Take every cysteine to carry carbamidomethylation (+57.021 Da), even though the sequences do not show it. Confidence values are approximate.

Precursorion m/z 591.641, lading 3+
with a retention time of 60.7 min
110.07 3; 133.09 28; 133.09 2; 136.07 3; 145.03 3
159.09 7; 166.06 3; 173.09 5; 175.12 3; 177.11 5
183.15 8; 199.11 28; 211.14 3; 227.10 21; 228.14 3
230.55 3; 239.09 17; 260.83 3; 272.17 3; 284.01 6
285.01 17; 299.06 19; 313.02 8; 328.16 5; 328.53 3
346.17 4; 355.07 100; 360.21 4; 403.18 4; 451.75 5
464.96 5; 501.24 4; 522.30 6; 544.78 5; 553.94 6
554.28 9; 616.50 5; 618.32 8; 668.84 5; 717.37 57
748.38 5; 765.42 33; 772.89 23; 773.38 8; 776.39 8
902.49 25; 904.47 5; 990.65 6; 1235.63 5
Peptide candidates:
* LPEPTFWHGSVSIFR (confidence 99%)
Chemical formula: C85H121N21O21
Calculated monoisotopic mass: 1771.9046 Da
Backbone bonds with an ion: 10 of 14
Taxon: Homo sapiens
Neutral mass: 1771.901 Da
Order not shown by the fragments: G9-V11, S12-F14
Fragment matches: y1 = 175.12, y4 = 522.30, y7 = 765.42, y8 = 902.49, y8++ = 451.75, y9++ = 544.78, y10 = 1235.63, y10++ = 618.32, y11++ = 668.84, y12++ = 717.37, y14+++ = 553.94, b2 = 211.14, y13-H2O++ = 772.89, y13-NH3++ = 773.38, a2 = 183.15, internal-PTF-H2O = 328.16, internal-PTF = 346.17, H immonium = 110.07, W immonium = 159.09, y14+++ 13C = 554.28

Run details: Source organism: Homo sapiens. Peptides were produced with trypsin as the protease. Fragmentation mode: HCD.